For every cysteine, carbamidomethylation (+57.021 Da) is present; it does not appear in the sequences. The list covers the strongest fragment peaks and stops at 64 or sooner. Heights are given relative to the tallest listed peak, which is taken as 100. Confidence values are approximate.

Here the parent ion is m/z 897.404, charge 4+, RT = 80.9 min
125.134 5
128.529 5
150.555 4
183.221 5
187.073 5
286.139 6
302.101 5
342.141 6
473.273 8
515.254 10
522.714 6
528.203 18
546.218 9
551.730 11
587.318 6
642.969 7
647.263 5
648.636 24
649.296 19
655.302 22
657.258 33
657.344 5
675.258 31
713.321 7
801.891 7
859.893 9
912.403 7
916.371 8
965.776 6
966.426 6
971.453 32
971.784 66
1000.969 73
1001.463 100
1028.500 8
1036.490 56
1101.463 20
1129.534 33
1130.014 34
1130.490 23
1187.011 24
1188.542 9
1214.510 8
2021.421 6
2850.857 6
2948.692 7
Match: SGGGTGEEPGSQGLN[Deamidated]GEAGPEDSTRETPSQENGPTAK (prob. 85%)
Mods: deamidation on N15 | Molecular formula: C142H224N44O65 | Calculated mass: 3585.5575 Da | Protein match: Protein phosphatase 1G (PPM1G, O15355) | Taxon: Homo sapiens | Residues whose order the peaks leave open: S1-E7, P9-S11, Q12-G13, N15-E17, P20-D22, S23-E26, P28-E31, G33-K37
Fragment ions:
187.073	internal GE
286.139	internal GLN[Deamidated]
302.101	internal N[Deamidated]GE
342.141	b5-H2O
473.273	y5
528.203	b7-H2O
546.218	b7
587.318	y6
647.263	a8
648.636	y18^3
657.258	b8-H2O
675.258	b8
801.891	y15^2
916.371	b11
971.453	y29^3
971.784	y29^3+i
1000.969	y19^2
1001.463	y19^2+i
1028.500	y10
1036.490	y20^2
1101.463	b13
1129.534	y11
1187.011	y23^2
1214.510	b14

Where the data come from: This sample is of Homo sapiens origin. Sample details: material: colorectal tissue, microdissected cells (FFPE); clinical group: adenoma. Proteolysis was carried out with trypsin. Frag. method: HCD.